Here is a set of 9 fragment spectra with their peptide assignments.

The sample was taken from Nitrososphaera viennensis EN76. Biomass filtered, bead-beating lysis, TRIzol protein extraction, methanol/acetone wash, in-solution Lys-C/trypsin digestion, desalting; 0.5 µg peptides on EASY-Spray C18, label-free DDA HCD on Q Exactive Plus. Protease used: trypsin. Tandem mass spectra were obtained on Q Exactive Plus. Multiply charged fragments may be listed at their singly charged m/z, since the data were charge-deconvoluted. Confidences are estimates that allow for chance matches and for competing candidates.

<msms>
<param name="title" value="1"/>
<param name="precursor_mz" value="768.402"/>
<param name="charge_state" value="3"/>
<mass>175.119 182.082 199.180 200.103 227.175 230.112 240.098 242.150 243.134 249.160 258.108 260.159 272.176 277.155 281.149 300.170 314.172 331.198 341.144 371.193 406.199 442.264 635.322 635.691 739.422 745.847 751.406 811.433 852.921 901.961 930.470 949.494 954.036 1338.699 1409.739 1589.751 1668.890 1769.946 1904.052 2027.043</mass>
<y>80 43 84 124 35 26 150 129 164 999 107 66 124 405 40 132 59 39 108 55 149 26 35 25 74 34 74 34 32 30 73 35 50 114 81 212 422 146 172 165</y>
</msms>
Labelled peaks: y2 at 260.159, y3 at 331.198, y16 at 1668.890, y17 at 1769.946, y18++ at 949.494, y19 at 2027.043, b2 at 277.155, b3 at 406.199, b17++ at 930.470, y2-H2O at 242.150, y2-NH3 at 243.134, y3-NH3 at 314.172, a2 at 249.160, int(AQ) at 200.103, int(QT) at 230.112, int(EQ-H2O) at 240.098, int(EQ) at 258.108, int(LEQ) at 371.193, int(IKEA) at 442.264
Suggested sequence: YLEQTPGAADRESIKEAIAQL
Confidence: 90%
Formula: C100H163N27O35
Calculated monoisotopic mass: 2302.1805 Da
Backbone bonds with an ion: 7 of 20
Species: Nitrososphaera viennensis
Residues the ladder does not order: Y1-L2, P6-A17, Q20-L21

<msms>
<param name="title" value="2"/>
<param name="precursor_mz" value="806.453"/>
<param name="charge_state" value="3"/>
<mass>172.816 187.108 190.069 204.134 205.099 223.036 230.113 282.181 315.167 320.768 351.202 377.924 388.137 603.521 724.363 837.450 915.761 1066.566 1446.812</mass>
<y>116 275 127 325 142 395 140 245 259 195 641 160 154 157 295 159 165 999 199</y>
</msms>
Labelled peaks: y2 at 204.134, y3 at 351.202, y6 at 724.363, y7 at 837.450, y9 at 1066.566, y13 at 1446.812, b2 at 187.108, b3-H2O at 282.181, int(TQ) at 230.113, int(SIN) at 315.167
Suggested sequence: VSINTAAVKSPGLITQLMEIFGK
Confidence: 90%
Formula: C109H185N27O32S
Calculated monoisotopic mass: 2416.3400 Da
Backbone bonds with an ion: 7 of 22
Species: Nitrososphaera viennensis
Residues the ladder does not order: V1-S2, I3-S10, P11-I14, T15-Q16, M18-I20, G22-K23

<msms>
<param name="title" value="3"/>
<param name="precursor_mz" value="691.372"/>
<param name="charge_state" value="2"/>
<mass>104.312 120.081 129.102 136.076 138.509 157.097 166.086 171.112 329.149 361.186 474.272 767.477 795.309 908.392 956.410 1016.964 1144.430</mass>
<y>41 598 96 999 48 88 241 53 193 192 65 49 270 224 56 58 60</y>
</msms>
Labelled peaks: y1 at 166.086, y2 at 329.149, b2 at 171.112, immonium F at 120.081, immonium Y at 136.076
Suggested sequence: LGALATENGLLYF
Confidence: 90%
Formula: C65H100N14O19
Calculated monoisotopic mass: 1380.7289 Da
Backbone bonds with an ion: 3 of 12
Species: Nitrososphaera viennensis
Residues the ladder does not order: L1-G2, A3-L11

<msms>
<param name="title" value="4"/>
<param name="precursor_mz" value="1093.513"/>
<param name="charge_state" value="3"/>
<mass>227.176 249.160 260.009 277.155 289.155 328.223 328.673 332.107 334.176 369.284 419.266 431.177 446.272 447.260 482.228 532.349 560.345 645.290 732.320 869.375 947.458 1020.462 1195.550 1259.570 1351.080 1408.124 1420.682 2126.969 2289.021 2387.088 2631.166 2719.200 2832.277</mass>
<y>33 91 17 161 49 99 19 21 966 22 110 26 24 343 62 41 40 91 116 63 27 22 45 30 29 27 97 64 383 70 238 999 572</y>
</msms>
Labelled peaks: y4 at 482.228, y5 at 645.290, y6 at 732.320, y7 at 869.375, y19 at 2289.021, y23 at 2719.200, y24 at 2832.277, b3 at 334.176, b4 at 447.260, b5 at 560.345, y24-NH3++ at 1408.124, a4 at 419.266, a5 at 532.349, int(LL) at 227.176, int(LY-CO) at 249.160, int(LY) at 277.155, int(SDE) at 332.107, int(SDEV) at 431.177
Suggested sequence: GLYLLSDEVYSGYSFRPFESVHSYGYDK
Confidence: 90%
Formula: C153H212N34O47
Calculated monoisotopic mass: 3277.5244 Da
Backbone bonds with an ion: 8 of 27
Species: Nitrososphaera viennensis
Residues the ladder does not order: G1-Y3, S6-V9, Y10-V21, G25-K28

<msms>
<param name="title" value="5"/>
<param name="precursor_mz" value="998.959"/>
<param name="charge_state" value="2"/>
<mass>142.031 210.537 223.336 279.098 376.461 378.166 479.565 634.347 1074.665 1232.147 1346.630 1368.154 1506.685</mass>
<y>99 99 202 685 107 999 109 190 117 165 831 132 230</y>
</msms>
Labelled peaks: y5 at 634.347, y12 at 1346.630, y13 at 1506.685, b2 at 279.098, b3 at 378.166
Suggested sequence: DYVLC[Carbamidomethyl]PVC[Carbamidomethyl]GSPDTRTEK
Confidence: 90%
Formula: C83H133N23O30S2
Calculated monoisotopic mass: 1995.9030 Da
Backbone bonds with an ion: 5 of 16
Species: Nitrososphaera viennensis
Residues the ladder does not order: D1-Y2, P6-D12, T13-K17

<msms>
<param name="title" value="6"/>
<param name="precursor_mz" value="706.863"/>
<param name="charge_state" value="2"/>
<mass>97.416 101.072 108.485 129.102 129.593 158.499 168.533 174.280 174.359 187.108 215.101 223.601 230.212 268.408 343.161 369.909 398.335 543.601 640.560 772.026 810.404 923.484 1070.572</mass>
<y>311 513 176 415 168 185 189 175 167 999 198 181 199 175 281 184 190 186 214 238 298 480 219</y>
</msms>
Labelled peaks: y6 at 810.404, y7 at 923.484, y8 at 1070.572, b2 at 215.101, b3 at 343.161, a2 at 187.108, immonium Q at 101.072
Suggested sequence: DVQFIDKQYTR
Confidence: 90%
Formula: C63H97N17O20
Calculated monoisotopic mass: 1411.7096 Da
Backbone bonds with an ion: 4 of 10
Species: Nitrososphaera viennensis
Residues the ladder does not order: D1-V2, D6-R11

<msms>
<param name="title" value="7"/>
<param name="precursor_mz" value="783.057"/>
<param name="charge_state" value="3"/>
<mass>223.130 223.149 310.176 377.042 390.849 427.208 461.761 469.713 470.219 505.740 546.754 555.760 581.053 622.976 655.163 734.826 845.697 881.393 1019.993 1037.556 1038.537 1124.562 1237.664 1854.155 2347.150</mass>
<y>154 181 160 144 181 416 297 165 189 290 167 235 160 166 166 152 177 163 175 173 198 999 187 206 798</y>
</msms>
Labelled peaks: y2 at 310.176, y7++ at 461.761, y8 at 1037.556, y9 at 1124.562, y10 at 1237.664, b7 at 881.393, b8++ at 469.713, b10++ at 555.760, b10-H2O++ at 546.754, precursor at 2347.150, b8++ isotope at 470.219
Suggested sequence: HQRDNMVGATLSDSLRQQYK
Confidence: 90%
Formula: C97H159N33O33S
Calculated monoisotopic mass: 2346.1499 Da
Backbone bonds with an ion: 7 of 19
Species: Nitrososphaera viennensis
Residues the ladder does not order: H1-V7, A9-T10, S14-Q18, Y19-K20

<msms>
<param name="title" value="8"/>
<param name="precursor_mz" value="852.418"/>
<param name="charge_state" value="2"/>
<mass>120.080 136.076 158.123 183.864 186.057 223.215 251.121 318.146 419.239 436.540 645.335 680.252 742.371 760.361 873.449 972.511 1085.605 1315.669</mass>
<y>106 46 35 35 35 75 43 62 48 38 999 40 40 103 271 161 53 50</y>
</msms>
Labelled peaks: y3 at 419.239, y5 at 645.335, y6 at 760.361, y7 at 873.449, y8 at 972.511, y9 at 1085.605, y11 at 1315.669, b3 at 318.146, immonium F at 120.080
Suggested sequence: IGM[Oxidation]ADDLVLDPEFPR
Confidence: 99%
Formula: C75H118N18O25S
Calculated monoisotopic mass: 1702.8236 Da
Backbone bonds with an ion: 8 of 14
Species: Nitrososphaera viennensis
Residues the ladder does not order: I1-M3, P11-E12, F13-R15

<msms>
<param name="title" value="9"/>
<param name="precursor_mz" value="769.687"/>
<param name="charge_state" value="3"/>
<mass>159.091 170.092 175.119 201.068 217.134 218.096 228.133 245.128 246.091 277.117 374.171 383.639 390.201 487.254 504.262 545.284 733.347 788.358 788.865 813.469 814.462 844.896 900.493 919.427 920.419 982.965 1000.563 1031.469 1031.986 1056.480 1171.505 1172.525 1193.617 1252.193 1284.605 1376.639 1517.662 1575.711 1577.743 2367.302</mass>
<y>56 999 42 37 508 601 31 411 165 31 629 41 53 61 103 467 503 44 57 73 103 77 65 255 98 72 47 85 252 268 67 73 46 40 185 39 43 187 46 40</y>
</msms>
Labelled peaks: y1 at 175.119, y4 at 545.284, y6 at 733.347, y7 at 919.427, y8 at 1056.480, y9 at 1171.505, y10 at 1284.605, y12 at 1575.711, y12++ at 788.358, y13++ at 844.896, y15++ at 982.965, y16++ at 1031.469, b2 at 246.091, y2-NH3 at 245.128, a2 at 218.096, int(FE) at 277.117, int(PFE) at 374.171, int(FEI) at 390.201, int(PFEI) at 487.254, immonium W at 159.091, y12++ isotope at 788.865
Suggested sequence: NMPFEIYQLDHWGMPWSR
Confidence: 99%
Formula: C107H147N27O27S2
Calculated monoisotopic mass: 2306.0401 Da
Backbone bonds with an ion: 11 of 17
Species: Nitrososphaera viennensis
Residues the ladder does not order: N1-M2, F4-E5, Y7-Q8, G13-M14, P15-S17